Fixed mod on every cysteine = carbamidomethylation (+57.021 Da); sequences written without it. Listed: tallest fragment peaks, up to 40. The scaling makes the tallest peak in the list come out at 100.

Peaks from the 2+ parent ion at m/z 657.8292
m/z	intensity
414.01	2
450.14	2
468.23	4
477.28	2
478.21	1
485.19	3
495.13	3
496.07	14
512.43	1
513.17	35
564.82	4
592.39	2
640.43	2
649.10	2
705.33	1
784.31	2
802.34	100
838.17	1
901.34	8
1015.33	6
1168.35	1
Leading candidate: ADLNVPLDDSQK
Confidence: 99%
Mods: none | Theoretical neutral mass: 1313.6463 Da | Precursor mass error: -1.9 ppm | Backbone bonds with an ion: 5 of 11 | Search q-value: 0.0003 | Protein: Phosphoglycerate kinase (Os06g0668200, Q655T1) | Residues: 24-35 | Species: Oryza sativa | Residues whose order the peaks leave open: A1-D2, P6-D8, D9-K12
Interpreted peaks: [(802.34, "y7"), (513.17, "b5"), (496.07, "b5-NH3"), (901.34, "y8"), (1015.33, "y9"), (564.82, "y10++"), (485.19, "a5"), (495.13, "b5-H2O"), (477.28, "y4")]

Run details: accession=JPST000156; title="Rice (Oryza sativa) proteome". Source species: Oryza sativa. Sample conditions: material: undifferentiated cultured cells; extract: tryptic digest; fraction: IEF fraction 1. Digestion was done with trypsin. The measurements were made on LTQ Orbitrap. Fragment tolerance: 0.5 m/z.